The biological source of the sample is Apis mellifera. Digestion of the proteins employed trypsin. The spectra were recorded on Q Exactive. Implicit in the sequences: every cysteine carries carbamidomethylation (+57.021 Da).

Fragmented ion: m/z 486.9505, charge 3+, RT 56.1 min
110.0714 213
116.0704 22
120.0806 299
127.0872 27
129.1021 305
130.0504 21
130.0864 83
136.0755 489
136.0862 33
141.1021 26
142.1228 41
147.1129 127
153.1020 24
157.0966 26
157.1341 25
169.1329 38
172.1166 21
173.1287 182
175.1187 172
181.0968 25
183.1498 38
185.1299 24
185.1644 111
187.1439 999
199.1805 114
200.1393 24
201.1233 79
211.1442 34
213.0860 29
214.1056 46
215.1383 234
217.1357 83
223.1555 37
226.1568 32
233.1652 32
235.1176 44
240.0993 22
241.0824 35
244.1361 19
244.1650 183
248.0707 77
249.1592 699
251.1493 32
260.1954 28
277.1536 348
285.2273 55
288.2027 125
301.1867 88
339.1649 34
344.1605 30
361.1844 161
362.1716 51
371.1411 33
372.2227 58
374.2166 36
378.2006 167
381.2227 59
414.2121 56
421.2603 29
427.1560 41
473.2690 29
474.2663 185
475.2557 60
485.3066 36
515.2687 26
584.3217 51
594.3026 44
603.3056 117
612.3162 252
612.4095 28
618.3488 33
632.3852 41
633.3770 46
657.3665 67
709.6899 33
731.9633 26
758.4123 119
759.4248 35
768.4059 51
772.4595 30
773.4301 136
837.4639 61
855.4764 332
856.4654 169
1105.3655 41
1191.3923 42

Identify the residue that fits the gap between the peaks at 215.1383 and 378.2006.
Measured gap 163.0623 versus residue mass 163.0633: a match to tyrosine (Y).

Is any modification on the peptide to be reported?
No modifications to list.

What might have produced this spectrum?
{"TIYIIPTYLHPK": "99%"}

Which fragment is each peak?
a2 187.1439; imm(Y) 136.0755; y7 855.4764; y1-H2O 129.1021; internal PTYLH 612.3162; b2 215.1383; imm(H) 110.0714; y2 244.1650; b3 378.2006; y1 147.1129; y6 758.4123; y1-NH3 130.0864; y5 657.3665; y7-H2O 837.4639; internal IPTY 475.2557; y3 381.2227; internal YLH 414.2121; internal PTY 362.1716; internal PTY-H2O 344.1605; b4-H2O 473.2690

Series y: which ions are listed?
y1, y2, y3, y5, y6 and y7.

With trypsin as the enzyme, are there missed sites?
No, none.

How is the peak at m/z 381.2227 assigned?
The peak at m/z 381.2227 belongs to y3, i.e. the last 3 residues (HPK), charge 1+.